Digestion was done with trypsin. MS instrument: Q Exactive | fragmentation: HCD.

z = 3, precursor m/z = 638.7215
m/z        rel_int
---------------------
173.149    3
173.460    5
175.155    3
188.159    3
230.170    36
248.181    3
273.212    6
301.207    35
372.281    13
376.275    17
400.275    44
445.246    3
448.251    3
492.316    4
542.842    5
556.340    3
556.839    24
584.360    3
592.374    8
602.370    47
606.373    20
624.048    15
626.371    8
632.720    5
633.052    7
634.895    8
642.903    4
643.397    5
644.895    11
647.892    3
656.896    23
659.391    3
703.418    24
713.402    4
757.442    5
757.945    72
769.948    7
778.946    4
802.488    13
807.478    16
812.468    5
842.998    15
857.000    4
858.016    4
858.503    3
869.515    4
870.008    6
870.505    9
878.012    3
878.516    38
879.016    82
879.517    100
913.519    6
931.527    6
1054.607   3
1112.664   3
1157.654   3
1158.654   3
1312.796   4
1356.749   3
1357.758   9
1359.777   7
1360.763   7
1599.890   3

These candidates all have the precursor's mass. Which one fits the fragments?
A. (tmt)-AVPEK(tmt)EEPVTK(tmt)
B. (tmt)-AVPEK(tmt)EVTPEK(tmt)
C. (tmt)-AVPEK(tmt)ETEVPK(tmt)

(tmt)-AVPEK(tmt)EVTPEK(tmt), listed as B. Compare the matched b and y ions: 13 for A, 18 for B and 13 for C.

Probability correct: 99%
Marked peaks: y_1 at 376.275 | y_3 at 602.370 | y_4 at 703.418 | y_5 at 802.488 | y_6 at 931.527 | y_7^2 at 644.895 | y_9^2 at 757.945 | y_10^2 at 807.478 | b_1 at 301.207 | b_2 at 400.275 | b_4 at 626.371 | b_5^2 at 492.316 | b_6 at 1112.664 | b_6^2 at 556.839 | b_7^2 at 606.373 | b_8 at 1312.796 | b_8^2 at 656.896 | b_10^2 at 769.948 | y_3-H2O at 584.360 | y_6-H2O at 913.519 | b_8-H2O^2 at 647.892 | a_1 at 273.212 | a_2 at 372.281 | parent-H2O^3 at 632.720 | int. PEK(tmt)E at 713.402 | int. PEK(tmt)EV at 812.468 | cleaved tag at 230.170 | parent-H2O^3 13C at 633.052